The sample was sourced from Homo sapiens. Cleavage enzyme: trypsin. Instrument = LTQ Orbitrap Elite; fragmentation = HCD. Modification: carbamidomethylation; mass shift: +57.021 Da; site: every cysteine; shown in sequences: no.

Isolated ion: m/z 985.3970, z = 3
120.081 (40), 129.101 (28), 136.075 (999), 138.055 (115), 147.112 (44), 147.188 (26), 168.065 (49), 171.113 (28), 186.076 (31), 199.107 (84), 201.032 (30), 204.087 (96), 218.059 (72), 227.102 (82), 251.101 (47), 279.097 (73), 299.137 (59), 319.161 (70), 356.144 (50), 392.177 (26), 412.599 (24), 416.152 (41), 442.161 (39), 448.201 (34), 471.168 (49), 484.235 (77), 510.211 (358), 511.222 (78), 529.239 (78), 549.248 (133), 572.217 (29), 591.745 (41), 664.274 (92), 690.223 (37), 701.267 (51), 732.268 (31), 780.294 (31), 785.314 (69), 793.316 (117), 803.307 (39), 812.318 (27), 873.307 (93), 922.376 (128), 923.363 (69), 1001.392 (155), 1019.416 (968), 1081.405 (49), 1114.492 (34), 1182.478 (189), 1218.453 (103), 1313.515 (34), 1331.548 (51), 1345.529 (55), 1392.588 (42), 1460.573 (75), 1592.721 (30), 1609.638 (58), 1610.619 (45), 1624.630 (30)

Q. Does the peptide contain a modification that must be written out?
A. No modifications to list.

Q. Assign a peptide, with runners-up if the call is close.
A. GCPTLGDEGDTDLYDYYPEEDTEGDK
Conf.: confident
Close rivals: none in contention

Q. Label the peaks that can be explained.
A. 136.075 is imm Y | 1019.416 is y9 | 510.211 is y9^2+ | 1182.478 is y10 | 1001.392 is y9-H2O | 549.248 is y5 | 922.376 is y8 | 793.316 is y7 | 1218.453 is b12 | 664.274 is y6 | 199.107 is PT internal | 227.102 is PE internal | 529.239 is b5 | 1460.573 is y12 | 279.097 is YD internal | 218.059 is b2 | 319.161 is y3 | 1609.638 is b15 | 1345.529 is y11 | 1331.548 is b13 | 356.144 is PEE internal | 471.168 is PEED internal | 251.101 is YD-CO internal | 147.112 is y1 | 591.745 is y10^2+ | 416.152 is b4 | 442.161 is YDY internal | 803.307 is y13-H2O^2+ | 448.201 is y4 | 1313.515 is b13-H2O | 572.217 is PEEDT internal | 129.101 is y1-H2O | 171.113 is LG internal | 812.318 is y13^2+

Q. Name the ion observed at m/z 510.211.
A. m/z 510.211 represents y9^2+, namely the last 9 residues (PEEDTEGDK), charge 2+.